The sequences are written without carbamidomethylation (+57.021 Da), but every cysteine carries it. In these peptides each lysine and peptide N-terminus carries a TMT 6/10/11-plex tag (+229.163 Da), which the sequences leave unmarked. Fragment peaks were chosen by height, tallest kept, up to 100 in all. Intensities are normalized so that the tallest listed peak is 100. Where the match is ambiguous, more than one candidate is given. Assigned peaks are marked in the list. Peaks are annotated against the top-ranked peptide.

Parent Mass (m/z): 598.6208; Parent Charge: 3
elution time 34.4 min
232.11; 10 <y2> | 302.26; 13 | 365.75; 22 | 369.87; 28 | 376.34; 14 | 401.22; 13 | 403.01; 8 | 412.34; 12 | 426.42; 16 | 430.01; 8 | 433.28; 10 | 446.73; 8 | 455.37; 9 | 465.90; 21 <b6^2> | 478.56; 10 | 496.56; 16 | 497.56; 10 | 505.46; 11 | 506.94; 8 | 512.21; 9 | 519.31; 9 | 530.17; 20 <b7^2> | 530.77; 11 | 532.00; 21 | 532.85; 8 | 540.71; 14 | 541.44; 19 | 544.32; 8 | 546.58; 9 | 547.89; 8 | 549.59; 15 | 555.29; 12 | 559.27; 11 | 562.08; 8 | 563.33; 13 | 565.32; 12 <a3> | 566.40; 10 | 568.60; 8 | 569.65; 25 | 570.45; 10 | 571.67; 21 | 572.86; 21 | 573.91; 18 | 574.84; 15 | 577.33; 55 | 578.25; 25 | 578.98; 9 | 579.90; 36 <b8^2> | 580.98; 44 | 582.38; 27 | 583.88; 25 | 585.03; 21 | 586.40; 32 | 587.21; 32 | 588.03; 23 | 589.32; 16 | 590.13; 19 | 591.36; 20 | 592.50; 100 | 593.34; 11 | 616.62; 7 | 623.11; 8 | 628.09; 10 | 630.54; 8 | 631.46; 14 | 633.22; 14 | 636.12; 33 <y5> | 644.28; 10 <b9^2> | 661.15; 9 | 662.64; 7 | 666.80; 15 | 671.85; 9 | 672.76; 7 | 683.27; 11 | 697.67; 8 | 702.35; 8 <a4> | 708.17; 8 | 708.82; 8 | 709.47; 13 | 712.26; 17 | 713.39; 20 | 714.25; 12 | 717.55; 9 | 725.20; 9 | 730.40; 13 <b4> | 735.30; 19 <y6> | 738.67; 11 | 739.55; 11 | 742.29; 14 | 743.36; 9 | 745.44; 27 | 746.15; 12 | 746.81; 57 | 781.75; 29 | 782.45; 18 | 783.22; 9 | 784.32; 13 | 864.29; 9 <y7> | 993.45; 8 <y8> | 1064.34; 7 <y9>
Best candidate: TVYHAEEVQ[+0.9840]CDGR [high]
Modifications: deamidation on Q9; Theoretical neutral mass: 1792.8253 Da; Precursor error: +8.5 ppm; Cleavages seen: 7 of 12; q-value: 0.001; Organism: Homo sapiens; Neutral mass: 1792.841 Da

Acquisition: The analysed material came from Homo sapiens. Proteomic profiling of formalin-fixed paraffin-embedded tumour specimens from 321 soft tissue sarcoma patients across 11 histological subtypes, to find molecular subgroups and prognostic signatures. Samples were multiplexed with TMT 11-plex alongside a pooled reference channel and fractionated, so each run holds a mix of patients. The sample: material: formalin-fixed paraffin-embedded tumour tissue; clinical group: soft tissue sarcoma; mixed: 10 sarcoma patient samples plus pooled reference; fraction: high-pH fraction 05. The proteins were cleaved with trypsin. Instrument: Orbitrap Fusion Lumos (fragmentation by CID). MS2 resolution: low (0.5 m/z tolerance).